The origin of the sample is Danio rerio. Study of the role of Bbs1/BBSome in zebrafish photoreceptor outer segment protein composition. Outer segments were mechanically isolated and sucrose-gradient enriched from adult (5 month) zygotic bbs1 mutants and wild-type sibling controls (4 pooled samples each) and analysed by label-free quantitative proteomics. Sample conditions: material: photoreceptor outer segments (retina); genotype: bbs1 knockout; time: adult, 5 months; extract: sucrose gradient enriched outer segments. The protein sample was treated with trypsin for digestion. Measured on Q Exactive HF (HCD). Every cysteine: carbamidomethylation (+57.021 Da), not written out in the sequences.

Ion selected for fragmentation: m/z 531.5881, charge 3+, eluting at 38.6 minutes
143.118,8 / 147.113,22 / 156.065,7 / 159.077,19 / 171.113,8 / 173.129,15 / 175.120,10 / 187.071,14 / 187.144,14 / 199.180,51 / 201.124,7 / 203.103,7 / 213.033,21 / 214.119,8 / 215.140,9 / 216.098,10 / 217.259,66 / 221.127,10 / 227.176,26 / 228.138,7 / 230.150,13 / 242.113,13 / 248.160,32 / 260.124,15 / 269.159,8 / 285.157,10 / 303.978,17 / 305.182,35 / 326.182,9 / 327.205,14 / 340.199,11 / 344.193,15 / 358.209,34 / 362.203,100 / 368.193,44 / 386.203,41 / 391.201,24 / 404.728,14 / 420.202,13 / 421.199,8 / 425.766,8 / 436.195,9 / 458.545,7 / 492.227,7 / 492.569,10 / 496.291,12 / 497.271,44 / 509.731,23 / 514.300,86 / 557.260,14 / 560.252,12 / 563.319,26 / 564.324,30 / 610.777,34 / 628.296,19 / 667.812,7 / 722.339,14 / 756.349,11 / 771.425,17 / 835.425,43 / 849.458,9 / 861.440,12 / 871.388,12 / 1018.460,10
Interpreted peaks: {"175.120": "y1", "420.202": "y3", "557.260": "y4", "628.296": "y5", "756.349": "y6", "871.388": "y7", "436.195": "y7++", "1018.460": "y8", "509.731": "y8++", "560.252": "y9++", "610.777": "y10++", "159.077": "b2", "260.124": "b3", "242.113": "b3-H2O"}
Possible sequences:
* TGTITTFDQAHNMR (confidence 0.99)
Monoisotopic mass: 1591.7413 Da | Organism: Danio rerio | Observed mass: 1591.742 Da | Residues whose order the peaks leave open: T1-G2, N12-M13